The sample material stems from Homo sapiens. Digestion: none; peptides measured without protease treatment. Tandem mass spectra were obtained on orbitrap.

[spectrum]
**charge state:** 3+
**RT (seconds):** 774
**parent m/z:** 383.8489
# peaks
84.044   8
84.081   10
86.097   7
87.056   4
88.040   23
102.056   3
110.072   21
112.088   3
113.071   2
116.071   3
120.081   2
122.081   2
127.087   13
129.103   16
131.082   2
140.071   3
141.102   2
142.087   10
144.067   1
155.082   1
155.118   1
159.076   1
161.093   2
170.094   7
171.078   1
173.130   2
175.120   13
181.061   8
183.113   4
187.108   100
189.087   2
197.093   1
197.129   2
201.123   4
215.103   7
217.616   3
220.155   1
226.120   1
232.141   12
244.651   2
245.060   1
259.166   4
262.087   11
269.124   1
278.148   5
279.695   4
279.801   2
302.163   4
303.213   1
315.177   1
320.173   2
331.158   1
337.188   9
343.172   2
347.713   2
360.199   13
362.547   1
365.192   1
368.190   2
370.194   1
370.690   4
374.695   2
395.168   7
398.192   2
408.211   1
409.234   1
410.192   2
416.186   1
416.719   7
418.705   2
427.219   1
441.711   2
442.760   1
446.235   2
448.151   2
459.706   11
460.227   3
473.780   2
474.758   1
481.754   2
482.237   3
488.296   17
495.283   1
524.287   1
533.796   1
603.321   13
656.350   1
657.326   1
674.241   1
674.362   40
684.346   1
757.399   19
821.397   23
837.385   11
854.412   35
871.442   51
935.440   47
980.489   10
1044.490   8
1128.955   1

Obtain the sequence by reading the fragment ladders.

Since the precursor at m/z 383.8489 has charge 3+, its neutral mass is 1148.525 Da.

Start at 19.018 (water plus a proton) and follow the y series from the C-terminus:
y1 175.120: +156.102 = R
y2 232.141: +57.021 = G
y3 360.199: +128.058 = Q
y4 488.296: +128.097 = K
y5 603.321: +115.025 = D
y6 674.362: +71.041 = A
y7 821.397: +147.035 = M(+15.99)
y8 935.440: +114.043 = N
Delta mass, final y ion to intact peptide (MH+): 214.09 = a gap consistent with D + V

So far the sequence reads (214.09 Da)NM[Oxidation]ADKQGR, with masses in place of the unread parts.

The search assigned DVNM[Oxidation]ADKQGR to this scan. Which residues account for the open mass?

214.09: DV, 214.095 by calculation
Its calculated mass is 1148.524 Da, and the precursor gives 1148.525.

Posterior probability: 0.99
Peak assignments:
175.120	y1+
232.141	y2+
360.199	y3+
488.296	y4+
244.651	y4++
603.321	y5+
302.163	y5++
674.362	y6+
821.397	y7+
935.440	y8+
215.103	b2+
459.706	b8++
343.172	y3-NH3+
656.350	y6-H2O+
657.326	y6-NH3+
757.399	y7-CH4SO+
871.442	y8-CH4SO+
197.093	b2-H2O+
88.040	a1+
187.108	a2+
262.087	int. NM[Oxidation]
448.151	int. NM[Oxidation]AD
84.044	imm. Q-NH3
84.081	imm. K-NH3
87.056	imm. N
112.088	imm. R-NH3